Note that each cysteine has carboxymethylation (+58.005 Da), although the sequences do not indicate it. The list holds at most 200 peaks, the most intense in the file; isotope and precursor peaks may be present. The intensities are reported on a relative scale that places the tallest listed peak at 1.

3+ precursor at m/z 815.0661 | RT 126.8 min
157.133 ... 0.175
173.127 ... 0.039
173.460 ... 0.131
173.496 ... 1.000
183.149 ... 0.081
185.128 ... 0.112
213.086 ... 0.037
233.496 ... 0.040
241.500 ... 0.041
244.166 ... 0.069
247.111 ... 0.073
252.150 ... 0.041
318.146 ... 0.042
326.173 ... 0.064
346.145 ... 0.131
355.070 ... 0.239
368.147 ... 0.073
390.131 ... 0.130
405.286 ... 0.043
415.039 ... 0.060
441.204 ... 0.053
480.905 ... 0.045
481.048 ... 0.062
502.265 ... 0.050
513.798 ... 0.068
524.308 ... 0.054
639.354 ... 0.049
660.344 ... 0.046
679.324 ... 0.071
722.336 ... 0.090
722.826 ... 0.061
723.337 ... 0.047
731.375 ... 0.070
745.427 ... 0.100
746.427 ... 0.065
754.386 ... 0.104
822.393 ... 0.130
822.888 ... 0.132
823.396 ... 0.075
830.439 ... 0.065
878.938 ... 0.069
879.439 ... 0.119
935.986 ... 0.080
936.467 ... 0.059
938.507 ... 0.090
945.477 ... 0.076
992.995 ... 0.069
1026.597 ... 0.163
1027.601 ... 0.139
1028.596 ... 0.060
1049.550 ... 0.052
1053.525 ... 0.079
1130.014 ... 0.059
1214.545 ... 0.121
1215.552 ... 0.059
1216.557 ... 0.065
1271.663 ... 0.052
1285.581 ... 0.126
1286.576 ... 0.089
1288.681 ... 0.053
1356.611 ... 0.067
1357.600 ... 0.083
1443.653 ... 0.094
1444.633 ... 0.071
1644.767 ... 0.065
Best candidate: ALCLDLLSLSAACDALDQHNLK - 99%
Modified residues: only the fixed ones
Chemical formula: C103H171N27O37S2
Theoretical neutral mass: 2442.1771 Da
Precursor error: -0.2 ppm
Intensity explained: 37%
Order not shown by the fragments: A1-L2, D5-L6, S8-L9, A15-L16, Q18-K22
Fragment annotation: a(2) 157.13; b(2) 185.13; a(3) 318.15; b(3) 346.15; int CLD 390.13; y(5) 639.35; y(13)^2+ 722.34; y(6) 754.39; y(15)^2+ 822.39; y(15)^2+ isotope 822.89; y(15)^2+ 2nd isotope 823.40; y(16)^2+ 878.94; y(16)^2+ isotope 879.44; y(8) 938.51; y(18)^2+ 993.00; y(9) 1053.53; y(20)^2+ 1130.01; y(10) 1214.55; y(10) isotope 1215.55; y(10) 2nd isotope 1216.56; y(11) 1285.58; y(11) isotope 1286.58; y(12) 1356.61; y(13) 1443.65
Apparently also in the isolation window: IAAFADAAVDPIDFPIAPAYAVPK [z=3] - y(2) 244.17; b(8) 731.38; y(7) 745.43; b(9) 830.44; y(10) 1026.60

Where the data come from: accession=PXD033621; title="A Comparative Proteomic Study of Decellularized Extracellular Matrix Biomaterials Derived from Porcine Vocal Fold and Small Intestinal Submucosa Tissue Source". Sample organism: Sus scrofa. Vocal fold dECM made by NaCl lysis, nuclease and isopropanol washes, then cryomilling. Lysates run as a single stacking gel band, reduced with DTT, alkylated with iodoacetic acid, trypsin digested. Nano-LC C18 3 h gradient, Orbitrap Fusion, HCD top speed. Sample details: material: vocal fold; treatment: decellularized. Proteolysis: trypsin. Run on Orbitrap Fusion.